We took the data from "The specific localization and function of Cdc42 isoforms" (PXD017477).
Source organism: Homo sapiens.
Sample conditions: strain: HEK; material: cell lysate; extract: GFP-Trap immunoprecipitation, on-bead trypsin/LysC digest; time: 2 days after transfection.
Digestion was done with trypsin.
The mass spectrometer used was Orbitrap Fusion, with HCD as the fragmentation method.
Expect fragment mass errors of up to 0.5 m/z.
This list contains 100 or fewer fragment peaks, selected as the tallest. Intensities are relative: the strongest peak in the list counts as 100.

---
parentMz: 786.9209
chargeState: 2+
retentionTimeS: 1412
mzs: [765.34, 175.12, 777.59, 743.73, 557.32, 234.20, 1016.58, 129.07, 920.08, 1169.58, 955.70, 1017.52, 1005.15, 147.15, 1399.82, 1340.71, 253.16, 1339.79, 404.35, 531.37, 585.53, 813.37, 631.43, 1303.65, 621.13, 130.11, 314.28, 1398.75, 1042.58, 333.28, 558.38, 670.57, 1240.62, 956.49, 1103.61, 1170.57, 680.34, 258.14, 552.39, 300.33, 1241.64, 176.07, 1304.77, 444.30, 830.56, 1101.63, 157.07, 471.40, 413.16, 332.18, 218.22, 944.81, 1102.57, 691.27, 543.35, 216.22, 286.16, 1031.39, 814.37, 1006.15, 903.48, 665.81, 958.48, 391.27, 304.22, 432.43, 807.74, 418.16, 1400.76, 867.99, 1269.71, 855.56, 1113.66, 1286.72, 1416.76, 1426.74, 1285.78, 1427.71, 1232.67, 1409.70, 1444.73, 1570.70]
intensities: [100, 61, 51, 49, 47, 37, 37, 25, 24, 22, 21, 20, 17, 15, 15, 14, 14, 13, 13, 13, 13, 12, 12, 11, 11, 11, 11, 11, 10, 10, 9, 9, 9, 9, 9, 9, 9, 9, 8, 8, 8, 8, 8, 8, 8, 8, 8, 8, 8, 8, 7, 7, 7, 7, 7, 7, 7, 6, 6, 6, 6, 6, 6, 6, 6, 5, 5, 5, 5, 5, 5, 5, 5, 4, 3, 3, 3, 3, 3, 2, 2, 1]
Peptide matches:
- LRATDLDQEVKER (confidence 0.99)
Modifications: none
Formula: C65H113N21O24
Explained intensity: 32%
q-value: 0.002
Source protein: Cullin-associated NEDD8-dissociated protein 2 (CAND2, O75155)
Fragment matches: 175.12 = y1 | 777.59 = precursor-H2O 2+ | 557.32 = b5 | 1016.58 = y8 | 1017.52 = y8 isotope | 253.16 = b2-NH3 | 531.37 = y4 | 1303.65 = y11 | 1398.75 = b12 | 1042.58 = b9 | 558.38 = b5 isotope | 1304.77 = y11 isotope | 157.07 = y1-H2O | 286.16 = y2-H2O | 903.48 = y7 | 304.22 = y2 | 432.43 = y3 | 1269.71 = b11 | 1286.72 = y11-NH3 | 1285.78 = y11-H2O | 1232.67 = y10